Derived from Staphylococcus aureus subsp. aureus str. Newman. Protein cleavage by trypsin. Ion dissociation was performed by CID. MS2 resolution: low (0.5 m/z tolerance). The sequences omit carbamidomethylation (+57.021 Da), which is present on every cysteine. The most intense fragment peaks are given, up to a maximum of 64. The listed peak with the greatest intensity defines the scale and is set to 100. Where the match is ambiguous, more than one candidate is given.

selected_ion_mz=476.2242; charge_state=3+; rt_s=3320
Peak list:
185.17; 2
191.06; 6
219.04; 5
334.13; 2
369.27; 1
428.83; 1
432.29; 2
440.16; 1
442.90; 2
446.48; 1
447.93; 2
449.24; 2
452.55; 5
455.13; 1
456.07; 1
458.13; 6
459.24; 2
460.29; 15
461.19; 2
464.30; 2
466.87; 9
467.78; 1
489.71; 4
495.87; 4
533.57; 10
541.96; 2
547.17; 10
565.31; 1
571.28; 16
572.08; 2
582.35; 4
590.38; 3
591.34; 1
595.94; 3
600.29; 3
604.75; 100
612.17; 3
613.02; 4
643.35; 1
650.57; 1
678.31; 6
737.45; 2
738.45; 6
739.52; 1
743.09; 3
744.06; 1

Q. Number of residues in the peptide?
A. 13 residues in total.

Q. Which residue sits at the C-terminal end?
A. R (arginine).

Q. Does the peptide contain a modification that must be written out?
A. Yes: a heavy SILAC label on R13.

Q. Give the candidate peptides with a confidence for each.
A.
- AFDDDNVTHVAGR(+10) (99%)

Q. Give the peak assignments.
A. 432.29 (y8^2); 489.71 (y9^2); 547.17 (y10^2); 604.75 (y11^2); 219.04 (b2); 191.06 (a2)

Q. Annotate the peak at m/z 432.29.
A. The m/z 432.29 peak is y8^2, meaning the last 8 residues (NVTHVAGR), charge 2+.

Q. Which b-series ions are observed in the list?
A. b2.

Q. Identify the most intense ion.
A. The signal at m/z 604.75 corresponds to y11^2, namely the last 11 residues (DDDNVTHVAGR), charge 2+.